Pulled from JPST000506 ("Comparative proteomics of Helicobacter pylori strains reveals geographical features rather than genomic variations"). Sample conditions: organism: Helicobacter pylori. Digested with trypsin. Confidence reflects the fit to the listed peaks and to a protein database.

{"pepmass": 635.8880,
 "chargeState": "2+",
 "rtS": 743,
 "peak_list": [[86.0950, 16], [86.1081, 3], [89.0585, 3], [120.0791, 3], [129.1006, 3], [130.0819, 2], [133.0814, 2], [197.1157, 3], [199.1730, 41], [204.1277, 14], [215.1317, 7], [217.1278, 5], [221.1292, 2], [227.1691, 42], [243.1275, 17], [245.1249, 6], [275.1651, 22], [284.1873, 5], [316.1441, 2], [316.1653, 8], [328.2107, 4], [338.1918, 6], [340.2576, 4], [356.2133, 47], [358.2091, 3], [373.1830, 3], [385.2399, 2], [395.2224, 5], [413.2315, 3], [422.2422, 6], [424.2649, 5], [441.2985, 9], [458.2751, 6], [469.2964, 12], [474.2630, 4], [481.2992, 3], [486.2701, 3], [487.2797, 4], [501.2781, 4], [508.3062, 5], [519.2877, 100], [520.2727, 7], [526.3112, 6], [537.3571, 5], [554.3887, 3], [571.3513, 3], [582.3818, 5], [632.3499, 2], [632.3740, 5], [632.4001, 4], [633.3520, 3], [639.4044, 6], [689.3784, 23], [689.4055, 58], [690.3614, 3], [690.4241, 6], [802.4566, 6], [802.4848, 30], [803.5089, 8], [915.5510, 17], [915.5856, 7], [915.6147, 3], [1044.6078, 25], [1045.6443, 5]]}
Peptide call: no confident match
Measured neutral mass: 1269.761 Da